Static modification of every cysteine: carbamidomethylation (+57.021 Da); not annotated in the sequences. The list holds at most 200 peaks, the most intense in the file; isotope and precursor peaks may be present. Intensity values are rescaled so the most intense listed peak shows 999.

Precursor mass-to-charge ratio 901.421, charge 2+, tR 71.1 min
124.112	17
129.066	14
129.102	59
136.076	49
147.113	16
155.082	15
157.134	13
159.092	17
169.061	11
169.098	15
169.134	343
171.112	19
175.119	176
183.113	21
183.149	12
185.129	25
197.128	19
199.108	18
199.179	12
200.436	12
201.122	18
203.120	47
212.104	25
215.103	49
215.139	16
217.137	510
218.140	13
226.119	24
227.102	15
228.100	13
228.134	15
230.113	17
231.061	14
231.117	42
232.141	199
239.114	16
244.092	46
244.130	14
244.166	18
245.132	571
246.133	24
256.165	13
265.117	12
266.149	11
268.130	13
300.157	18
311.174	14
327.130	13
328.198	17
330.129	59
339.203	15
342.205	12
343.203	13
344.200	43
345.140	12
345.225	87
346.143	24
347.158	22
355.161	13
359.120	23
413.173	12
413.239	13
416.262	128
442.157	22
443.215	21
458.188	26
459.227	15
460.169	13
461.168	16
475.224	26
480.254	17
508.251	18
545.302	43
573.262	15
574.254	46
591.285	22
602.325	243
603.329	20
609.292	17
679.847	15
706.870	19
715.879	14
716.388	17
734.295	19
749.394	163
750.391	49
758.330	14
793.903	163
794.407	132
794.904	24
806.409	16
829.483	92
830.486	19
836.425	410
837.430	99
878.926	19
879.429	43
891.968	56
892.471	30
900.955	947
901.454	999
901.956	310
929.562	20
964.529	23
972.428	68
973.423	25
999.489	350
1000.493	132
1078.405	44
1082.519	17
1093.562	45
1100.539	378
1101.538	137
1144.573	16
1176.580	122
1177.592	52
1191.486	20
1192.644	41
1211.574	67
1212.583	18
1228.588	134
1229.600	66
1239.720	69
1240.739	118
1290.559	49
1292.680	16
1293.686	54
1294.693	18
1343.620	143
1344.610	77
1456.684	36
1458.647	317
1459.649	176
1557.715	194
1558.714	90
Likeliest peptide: LMVDDQTYSFGEALGR (very likely)
Modifications: none | Molecular formula: C78H120N20O27S | Matched intensity: 53% | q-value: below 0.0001 | Protein match: Peptidase M3 (MXAN_1420, Q1DCE6) | Position in protein: 147-162 | Species: Myxococcus xanthus | Stretches of unproven order: L1-M2
Annotation:
- b2, 245.13
- a2, 217.14
- y8, 836.43
- y10, 1100.54
- y9, 999.49
- y13, 1458.65
- y6, 602.33
- y2, 232.14
- y14, 1557.72
- y13+i, 1459.65
- y1, 175.12
- y7, 749.39
- y12, 1343.62
- y10+i, 1101.54
- y11, 1228.59
- y9+i, 1000.49
- y4, 416.26
- y8+i, 837.43
- y14+i, 1558.71
- y3, 345.23
- y11-NH3, 1211.57
- y11+i, 1229.60
- VDD internal, 330.13
- immonium Y, 136.08
- y7+i, 750.39
- MV-CO internal, 203.12
- b5, 574.25
- DQ internal, 244.09
- y5, 545.30
- b3, 344.20
- MV internal, 231.12
- VDDQ internal, 458.19
- AL internal, 185.13
- QT-H2O internal, 212.10
- b2+i, 246.13
- MVD internal, 346.14
- DDQ internal, 359.12
- y6+i, 603.33
- LG internal, 171.11
- y11-NH3+i, 1212.58
- y10-H2O, 1082.52
- y3-NH3, 328.20
- QT internal, 230.11
- MVDD internal, 461.17
- b4, 459.23
- DD internal, 231.06
- a2+i, 218.14
- AL-CO internal, 157.13
- DQT-H2O internal, 327.13
- DDQT internal, 460.17
- DQT internal, 345.14
- TY internal, 265.12
Likely interfering peptide: VDVEREEDLLEEVAR, 2+, precursor 900.95. Ions: b2 215.10, b4 443.22, y7 829.48, b8 972.43, b12 1456.68

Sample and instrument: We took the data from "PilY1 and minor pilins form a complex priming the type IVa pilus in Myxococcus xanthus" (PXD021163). Sample: Myxococcus xanthus DK 1622. Recorded for this sample: strain: DK1622 derivative. Digestion of the proteins employed trypsin. Run on Q Exactive.